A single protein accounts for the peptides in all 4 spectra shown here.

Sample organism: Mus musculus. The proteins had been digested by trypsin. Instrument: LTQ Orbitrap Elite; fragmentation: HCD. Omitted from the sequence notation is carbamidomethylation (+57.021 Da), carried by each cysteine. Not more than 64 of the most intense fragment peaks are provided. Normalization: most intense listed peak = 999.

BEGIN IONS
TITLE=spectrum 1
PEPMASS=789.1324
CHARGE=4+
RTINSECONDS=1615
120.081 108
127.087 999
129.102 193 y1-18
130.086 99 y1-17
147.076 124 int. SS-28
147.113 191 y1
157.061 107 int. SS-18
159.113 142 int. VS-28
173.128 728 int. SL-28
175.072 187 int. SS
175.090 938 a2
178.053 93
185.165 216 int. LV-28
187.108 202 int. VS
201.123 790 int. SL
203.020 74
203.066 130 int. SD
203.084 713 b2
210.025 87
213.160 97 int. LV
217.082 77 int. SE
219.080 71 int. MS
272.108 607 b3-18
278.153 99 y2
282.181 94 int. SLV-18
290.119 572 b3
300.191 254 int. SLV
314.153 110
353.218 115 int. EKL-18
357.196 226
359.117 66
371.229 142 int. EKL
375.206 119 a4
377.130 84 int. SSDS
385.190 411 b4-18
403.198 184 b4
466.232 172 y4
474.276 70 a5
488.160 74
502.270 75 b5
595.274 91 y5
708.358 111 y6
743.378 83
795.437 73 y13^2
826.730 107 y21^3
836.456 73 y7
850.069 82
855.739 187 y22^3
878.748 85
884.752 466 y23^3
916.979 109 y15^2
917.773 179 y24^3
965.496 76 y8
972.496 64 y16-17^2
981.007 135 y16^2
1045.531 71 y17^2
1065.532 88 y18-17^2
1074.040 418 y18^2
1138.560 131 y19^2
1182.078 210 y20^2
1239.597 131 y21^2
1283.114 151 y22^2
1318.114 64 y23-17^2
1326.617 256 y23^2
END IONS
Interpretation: AMSLVSSDSEGEQNELRNLQEKLESTMK
Estimated confidence: high, 99%

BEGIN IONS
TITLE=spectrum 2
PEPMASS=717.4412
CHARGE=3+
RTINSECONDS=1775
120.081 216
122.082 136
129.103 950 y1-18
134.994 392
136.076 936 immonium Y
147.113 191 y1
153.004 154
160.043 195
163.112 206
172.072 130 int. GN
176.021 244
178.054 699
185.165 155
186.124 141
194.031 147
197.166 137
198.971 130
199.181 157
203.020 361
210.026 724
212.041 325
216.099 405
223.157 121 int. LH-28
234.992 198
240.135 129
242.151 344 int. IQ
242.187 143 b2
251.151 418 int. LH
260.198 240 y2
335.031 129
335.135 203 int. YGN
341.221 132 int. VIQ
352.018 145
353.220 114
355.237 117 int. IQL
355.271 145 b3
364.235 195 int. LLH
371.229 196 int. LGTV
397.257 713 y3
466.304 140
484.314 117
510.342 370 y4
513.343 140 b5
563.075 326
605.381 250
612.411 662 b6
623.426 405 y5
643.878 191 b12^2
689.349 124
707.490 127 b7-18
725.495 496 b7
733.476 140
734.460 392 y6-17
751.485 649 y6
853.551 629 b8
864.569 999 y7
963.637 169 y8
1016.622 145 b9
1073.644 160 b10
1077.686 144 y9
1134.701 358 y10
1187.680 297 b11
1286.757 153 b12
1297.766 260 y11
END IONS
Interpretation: KLLGTVIQYGNVIQLLHLK
Estimated confidence: high, 99%

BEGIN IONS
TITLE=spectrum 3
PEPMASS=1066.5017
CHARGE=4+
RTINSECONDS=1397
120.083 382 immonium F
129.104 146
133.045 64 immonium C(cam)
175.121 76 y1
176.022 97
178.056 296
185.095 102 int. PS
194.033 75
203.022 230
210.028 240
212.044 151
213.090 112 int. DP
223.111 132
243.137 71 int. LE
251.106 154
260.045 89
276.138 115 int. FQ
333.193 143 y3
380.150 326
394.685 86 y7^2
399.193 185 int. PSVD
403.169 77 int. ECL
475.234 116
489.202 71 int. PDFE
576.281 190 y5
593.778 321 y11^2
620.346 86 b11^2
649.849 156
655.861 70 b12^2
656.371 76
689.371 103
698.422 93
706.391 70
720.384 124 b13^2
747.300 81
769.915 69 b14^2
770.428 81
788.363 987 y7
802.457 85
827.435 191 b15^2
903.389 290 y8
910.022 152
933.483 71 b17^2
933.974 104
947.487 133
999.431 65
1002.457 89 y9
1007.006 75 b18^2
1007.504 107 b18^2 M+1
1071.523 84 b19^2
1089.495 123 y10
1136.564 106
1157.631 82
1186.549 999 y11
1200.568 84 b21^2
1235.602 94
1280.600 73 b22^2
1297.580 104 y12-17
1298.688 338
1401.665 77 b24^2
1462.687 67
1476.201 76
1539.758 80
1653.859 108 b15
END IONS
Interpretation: FKHLATGHYLAAEVDPDFEEECLEFQPSVDPDQDASR
Estimated confidence: fairly high, 90%

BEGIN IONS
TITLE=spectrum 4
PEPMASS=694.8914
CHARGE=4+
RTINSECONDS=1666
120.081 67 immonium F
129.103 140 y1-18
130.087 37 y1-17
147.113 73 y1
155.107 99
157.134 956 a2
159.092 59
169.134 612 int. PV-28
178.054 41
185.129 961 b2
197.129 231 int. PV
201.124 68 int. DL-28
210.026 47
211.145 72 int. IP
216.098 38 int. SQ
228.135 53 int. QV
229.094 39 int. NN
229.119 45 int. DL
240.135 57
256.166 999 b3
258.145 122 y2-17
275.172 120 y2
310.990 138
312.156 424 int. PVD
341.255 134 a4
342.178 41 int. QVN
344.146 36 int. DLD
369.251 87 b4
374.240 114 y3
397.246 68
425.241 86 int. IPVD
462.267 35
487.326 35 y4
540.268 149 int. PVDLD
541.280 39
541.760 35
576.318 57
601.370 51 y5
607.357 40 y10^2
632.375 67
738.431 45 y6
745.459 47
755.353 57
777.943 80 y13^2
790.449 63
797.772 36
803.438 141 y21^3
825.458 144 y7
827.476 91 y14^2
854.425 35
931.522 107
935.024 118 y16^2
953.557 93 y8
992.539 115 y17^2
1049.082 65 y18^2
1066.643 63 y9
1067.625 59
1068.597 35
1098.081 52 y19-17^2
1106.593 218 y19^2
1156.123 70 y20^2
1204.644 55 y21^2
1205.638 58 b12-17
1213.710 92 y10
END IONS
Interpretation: AIAIPVDLDSQVNNLFLKSHNIVQK
Estimated confidence: high, 99%

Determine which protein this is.
Inositol 1,4,5-trisphosphate-gated calcium channel ITPR1 (Itpr1, P11881).